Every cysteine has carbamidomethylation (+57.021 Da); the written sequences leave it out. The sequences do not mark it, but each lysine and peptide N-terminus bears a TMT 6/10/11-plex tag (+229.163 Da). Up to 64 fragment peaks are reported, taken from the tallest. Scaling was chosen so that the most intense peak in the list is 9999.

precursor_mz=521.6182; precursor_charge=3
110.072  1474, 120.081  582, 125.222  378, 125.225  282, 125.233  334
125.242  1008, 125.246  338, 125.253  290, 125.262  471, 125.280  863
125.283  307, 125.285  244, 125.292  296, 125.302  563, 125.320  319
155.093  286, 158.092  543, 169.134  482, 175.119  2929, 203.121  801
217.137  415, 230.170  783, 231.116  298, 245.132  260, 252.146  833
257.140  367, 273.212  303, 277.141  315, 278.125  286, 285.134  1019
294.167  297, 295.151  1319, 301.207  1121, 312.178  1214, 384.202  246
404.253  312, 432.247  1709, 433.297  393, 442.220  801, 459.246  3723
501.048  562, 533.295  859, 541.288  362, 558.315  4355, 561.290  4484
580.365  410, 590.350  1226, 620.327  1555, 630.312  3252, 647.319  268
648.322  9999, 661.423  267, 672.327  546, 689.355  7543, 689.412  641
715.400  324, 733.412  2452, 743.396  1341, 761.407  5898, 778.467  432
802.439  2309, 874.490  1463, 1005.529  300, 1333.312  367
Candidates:
#1 AMESLIMVFHR: confident, 99%
Modified residues: only the fixed ones | Share of listed intensity explained: 84% | Bonds covered: 10 of 10 | Precursor neutral mass: 1561.833 Da | Stretches of unproven order: none
Peak identities: y1 (175.119) | y2 (312.178) | y3 (459.246) | y4 (558.315) | y5 (689.355) | y6 (802.439) | b1 (301.207) | b2 (432.247) | b3 (561.290) | b4 (648.322) | b5 (761.407) | b6 (874.490) | b7 (1005.529) | y1-NH3 (158.092) | y2-H2O (294.167) | y2-NH3 (295.151) | y3-NH3 (442.220) | y4-NH3 (541.288) | y5-NH3 (672.327) | b4-H2O (630.312) | b5-H2O (743.396) | a1 (273.212) | a2 (404.253) | a3 (533.295) | a4 (620.327) | a5 (733.412) | MV-CO internal (203.121) | IM-CO internal (217.137) | MV internal (231.116) | IM internal (245.132) | FH-CO internal (257.140) | FH internal (285.134) | VFH internal (384.202) | imm(H) (110.072) | imm(F) (120.081) | tag ion (230.170)

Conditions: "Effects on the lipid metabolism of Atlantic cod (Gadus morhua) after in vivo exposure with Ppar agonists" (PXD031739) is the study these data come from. The sample comes from Gadus morhua. The sample: material: liver. Enzyme: trypsin. Recorded with HCD fragmentation (instrument: Q Exactive).